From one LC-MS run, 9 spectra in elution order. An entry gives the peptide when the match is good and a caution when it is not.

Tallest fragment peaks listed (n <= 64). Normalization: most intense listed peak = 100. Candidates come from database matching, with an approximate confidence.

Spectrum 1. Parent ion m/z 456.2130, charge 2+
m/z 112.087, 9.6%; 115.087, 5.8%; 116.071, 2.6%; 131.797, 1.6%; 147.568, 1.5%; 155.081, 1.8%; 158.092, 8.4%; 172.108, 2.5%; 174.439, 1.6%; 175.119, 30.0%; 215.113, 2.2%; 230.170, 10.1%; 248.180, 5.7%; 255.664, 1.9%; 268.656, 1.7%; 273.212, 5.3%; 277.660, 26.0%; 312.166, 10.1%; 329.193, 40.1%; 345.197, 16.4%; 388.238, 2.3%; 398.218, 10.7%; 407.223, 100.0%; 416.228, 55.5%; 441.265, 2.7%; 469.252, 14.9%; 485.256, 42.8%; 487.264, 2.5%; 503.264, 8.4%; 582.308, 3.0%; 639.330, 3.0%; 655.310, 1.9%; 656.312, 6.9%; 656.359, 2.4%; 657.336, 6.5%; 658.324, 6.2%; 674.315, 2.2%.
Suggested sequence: unknown

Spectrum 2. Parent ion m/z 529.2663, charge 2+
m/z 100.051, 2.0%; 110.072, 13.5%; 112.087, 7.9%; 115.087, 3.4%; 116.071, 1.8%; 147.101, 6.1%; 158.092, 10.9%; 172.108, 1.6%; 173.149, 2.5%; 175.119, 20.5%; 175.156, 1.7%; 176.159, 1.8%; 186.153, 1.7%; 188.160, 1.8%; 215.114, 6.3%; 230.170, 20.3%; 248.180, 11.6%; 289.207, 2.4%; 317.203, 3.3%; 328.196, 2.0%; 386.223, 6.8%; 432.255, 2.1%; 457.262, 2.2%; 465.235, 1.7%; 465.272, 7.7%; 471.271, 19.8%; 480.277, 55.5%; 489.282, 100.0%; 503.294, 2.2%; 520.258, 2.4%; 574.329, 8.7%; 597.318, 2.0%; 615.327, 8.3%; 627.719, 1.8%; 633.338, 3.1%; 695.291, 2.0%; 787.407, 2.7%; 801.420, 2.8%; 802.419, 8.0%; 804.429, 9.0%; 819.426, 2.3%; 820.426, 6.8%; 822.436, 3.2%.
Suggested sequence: [TMT6plex]-SS[Phospho]AASLGR
Certainty: high
Modifications: a TMT 6/10/11-plex tag on the N-terminus and phosphorylation on S2 | Protein: Arf-GAP with GTPase, ANK repeat and PH domain-containing protein 2 (Agap2, Q3UHD9)
Marked peaks: 112.087 (Imm-R-NH3), 158.092 (y1-NH3), 175.119 (y1), 215.114 (y2-NH3), 230.170 (tag ion), 289.207 (a1), 317.203 (b1), 328.196 (y3-NH3), 386.223 (b2-H3PO4), 432.255 (y4), 457.262 (b3-H3PO4), 480.277 (p-H3PO4++), 503.294 (y5), 520.258 (p-H2O++), 574.329 (y6), 615.327 (b5-H3PO4), 695.291 (b5-H2O)

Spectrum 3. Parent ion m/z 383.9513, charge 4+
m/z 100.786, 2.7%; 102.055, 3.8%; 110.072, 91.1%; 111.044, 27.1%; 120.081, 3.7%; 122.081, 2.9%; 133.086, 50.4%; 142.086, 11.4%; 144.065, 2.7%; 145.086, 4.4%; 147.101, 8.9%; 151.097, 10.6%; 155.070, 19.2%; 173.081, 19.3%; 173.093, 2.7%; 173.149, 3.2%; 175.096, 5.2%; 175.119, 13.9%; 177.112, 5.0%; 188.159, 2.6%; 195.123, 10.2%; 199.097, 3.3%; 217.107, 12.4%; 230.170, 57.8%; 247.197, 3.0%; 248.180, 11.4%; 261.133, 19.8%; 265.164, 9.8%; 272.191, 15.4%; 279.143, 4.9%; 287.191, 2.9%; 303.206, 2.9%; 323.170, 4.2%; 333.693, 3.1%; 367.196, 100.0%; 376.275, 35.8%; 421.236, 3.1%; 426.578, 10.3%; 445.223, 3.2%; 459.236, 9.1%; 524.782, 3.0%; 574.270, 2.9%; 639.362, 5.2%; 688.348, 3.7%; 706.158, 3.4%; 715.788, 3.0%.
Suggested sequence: no confident match

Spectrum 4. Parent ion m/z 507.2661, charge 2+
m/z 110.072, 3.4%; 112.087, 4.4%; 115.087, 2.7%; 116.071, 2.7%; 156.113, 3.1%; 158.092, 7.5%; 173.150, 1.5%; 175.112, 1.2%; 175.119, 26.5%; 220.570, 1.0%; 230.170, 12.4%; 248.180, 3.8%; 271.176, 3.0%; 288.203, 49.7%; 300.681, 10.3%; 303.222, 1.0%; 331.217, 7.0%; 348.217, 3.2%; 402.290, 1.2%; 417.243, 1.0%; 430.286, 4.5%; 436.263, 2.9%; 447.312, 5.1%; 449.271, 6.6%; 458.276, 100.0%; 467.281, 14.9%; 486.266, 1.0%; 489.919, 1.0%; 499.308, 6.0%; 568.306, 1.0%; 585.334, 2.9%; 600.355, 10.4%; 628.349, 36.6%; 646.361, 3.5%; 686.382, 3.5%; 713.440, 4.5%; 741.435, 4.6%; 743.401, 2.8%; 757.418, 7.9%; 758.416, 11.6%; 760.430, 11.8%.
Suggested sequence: no reliable match

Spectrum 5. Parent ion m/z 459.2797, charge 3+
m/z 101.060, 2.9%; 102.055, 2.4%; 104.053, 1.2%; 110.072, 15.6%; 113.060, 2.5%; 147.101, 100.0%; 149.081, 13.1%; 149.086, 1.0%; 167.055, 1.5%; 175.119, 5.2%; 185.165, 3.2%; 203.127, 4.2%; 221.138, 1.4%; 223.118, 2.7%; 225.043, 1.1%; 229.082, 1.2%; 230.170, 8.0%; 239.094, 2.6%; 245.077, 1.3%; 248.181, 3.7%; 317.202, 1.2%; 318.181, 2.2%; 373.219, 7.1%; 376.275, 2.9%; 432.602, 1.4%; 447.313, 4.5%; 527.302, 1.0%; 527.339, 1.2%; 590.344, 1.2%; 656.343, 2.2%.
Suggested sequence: unassigned

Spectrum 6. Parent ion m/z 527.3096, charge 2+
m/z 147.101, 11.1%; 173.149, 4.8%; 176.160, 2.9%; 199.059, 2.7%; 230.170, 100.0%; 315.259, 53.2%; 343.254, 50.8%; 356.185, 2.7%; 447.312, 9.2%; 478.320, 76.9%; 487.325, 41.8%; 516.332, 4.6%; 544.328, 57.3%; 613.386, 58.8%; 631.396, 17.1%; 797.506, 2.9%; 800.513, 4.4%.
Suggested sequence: [TMT6plex]-TRHTGPR
Certainty: very low
Marked peaks: 230.170 (tag ion), 487.325 (b2)

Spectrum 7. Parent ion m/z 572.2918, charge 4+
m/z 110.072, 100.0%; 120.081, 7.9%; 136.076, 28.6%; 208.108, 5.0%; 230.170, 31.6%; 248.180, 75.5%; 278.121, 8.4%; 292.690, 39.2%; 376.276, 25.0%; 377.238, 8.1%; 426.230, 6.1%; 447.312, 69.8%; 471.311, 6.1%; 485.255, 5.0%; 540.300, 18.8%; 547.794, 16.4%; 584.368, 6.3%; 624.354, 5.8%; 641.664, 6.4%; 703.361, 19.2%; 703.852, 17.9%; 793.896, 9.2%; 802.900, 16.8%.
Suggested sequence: [TMT6plex]-IGS[Phospho]AELAFEHAAWM[Oxidation]AK[TMT6plex]
Certainty: low
Marked peaks: 110.072 (Imm-H), 120.081 (Imm-F), 230.170 (tag ion), 376.276 (y1), 426.230 (y5++), 447.312 (y2), 547.794 (p-H3PO4++++), 703.852 (y10++)

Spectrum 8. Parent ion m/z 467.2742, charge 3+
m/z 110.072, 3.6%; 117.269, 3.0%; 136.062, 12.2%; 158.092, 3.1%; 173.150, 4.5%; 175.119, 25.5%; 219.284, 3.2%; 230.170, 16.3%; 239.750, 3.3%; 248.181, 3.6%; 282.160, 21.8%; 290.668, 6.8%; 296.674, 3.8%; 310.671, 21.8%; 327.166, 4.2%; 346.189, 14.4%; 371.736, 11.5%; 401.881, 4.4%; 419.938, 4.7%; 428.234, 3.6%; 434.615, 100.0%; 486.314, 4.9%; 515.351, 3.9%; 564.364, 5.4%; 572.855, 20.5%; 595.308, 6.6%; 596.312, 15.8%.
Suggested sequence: no reliable match

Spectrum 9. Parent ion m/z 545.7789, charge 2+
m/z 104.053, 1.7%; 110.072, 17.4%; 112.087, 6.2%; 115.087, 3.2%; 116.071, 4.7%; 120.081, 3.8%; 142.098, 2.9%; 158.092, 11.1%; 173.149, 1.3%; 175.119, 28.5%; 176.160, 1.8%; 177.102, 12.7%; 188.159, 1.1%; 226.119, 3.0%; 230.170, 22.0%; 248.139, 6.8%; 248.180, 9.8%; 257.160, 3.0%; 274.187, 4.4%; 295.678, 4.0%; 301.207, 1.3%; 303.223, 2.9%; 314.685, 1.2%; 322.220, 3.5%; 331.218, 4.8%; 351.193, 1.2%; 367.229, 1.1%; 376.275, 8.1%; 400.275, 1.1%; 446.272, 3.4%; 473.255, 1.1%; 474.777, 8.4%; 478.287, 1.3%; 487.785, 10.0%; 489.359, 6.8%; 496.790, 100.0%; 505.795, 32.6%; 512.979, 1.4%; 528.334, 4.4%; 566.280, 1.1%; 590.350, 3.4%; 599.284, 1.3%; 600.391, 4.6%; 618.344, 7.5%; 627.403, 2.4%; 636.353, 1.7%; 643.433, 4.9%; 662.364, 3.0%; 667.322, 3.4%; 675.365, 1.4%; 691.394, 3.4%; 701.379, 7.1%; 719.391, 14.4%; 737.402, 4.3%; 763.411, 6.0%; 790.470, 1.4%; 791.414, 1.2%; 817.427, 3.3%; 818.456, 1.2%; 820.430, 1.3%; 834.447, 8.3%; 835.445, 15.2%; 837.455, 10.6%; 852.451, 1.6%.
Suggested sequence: [TMT6plex]-TFS[Phospho]ATVR
Certainty: low
Not ruled out: [TMT6plex]-TFSAT[Phospho]VR (very low)
Too few site-determining ions to place the modification firmly.
Marked peaks for the leading candidate: 112.087 (Imm-R-NH3), 120.081 (Imm-F), 158.092 (y1-NH3), 175.119 (y1), 230.170 (tag ion), 257.160 (y2-NH3), 274.187 (y2), 303.223 (a1), 331.218 (b1), 446.272 (y4), 478.287 (b2), 496.790 (p-H3PO4++), 618.344 (b4-H3PO4), 662.364 (y6-H3PO4), 719.391 (b5-H3PO4), 818.456 (b6-H3PO4)

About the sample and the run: Species: Mus musculus. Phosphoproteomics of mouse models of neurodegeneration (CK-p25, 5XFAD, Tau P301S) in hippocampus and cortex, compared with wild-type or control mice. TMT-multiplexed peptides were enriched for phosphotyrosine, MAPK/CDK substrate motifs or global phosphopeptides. Protein cleavage by trypsin. Precursor fragmentation: HCD.